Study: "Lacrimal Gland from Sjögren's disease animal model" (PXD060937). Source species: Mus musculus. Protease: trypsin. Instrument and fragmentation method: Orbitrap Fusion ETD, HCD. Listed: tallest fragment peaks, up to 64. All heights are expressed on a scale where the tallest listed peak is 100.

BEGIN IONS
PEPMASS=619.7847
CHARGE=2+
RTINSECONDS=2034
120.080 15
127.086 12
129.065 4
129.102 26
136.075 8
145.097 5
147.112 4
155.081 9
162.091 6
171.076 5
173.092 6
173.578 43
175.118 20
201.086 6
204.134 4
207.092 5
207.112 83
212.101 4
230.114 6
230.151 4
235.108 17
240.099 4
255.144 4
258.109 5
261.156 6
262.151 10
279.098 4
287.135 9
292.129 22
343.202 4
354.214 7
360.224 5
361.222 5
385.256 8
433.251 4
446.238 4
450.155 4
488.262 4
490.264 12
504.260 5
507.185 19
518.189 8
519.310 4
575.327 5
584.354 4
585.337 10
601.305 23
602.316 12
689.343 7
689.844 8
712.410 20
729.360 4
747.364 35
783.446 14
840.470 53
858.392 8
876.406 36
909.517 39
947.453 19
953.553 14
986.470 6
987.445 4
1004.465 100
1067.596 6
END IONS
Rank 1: SFGAEEQEVSR (0.99)
PTMs: none
Chemical formula: C51H79N15O21
Error: -2.1 ppm
Cleavages seen: 8 of 10
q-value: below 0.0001
Taxon: Mus musculus
Residues the ladder does not order: S1-F2, E6-Q7
Peaks accounted for:
mz,ion
120.080,immonium F
129.065,internal GA
173.092,internal AE-CO
175.118,y1
201.086,internal AE
207.112,a2
230.114,internal EQ-CO
235.108,b2
240.099,internal EQ-H2O
258.109,internal EQ
262.151,y2
292.129,b3
361.222,y3
490.264,y4
729.360,y6-H2O
747.364,y6
858.392,y7-H2O
876.406,y7
987.445,y9-NH3
1004.465,y9